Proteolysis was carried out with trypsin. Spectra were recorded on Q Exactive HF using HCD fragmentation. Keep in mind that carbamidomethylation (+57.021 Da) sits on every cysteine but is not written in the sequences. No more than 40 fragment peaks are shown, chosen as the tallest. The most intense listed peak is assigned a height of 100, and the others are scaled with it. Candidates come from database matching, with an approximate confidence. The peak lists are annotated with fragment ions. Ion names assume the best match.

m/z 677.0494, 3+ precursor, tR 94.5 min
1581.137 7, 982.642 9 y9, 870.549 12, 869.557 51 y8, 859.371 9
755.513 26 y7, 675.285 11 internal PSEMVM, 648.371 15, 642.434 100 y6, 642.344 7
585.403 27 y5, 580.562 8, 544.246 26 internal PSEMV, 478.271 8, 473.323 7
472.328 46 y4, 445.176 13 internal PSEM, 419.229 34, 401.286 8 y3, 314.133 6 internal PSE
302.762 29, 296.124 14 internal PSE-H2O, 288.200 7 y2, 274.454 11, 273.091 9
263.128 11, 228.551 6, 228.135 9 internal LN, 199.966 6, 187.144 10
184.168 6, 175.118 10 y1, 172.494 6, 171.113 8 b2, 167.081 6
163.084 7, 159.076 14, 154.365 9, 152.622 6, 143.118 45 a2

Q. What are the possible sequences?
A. GIPSEMVMTTLNLGIAILR
Probability: 90%
Lower-ranked matches: none

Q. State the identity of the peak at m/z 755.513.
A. m/z 755.513 is due to y7, that is, the last 7 residues (LGIAILR), charge 1+.

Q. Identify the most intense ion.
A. m/z 642.434: y6, the last 6 residues (GIAILR), charge 1+.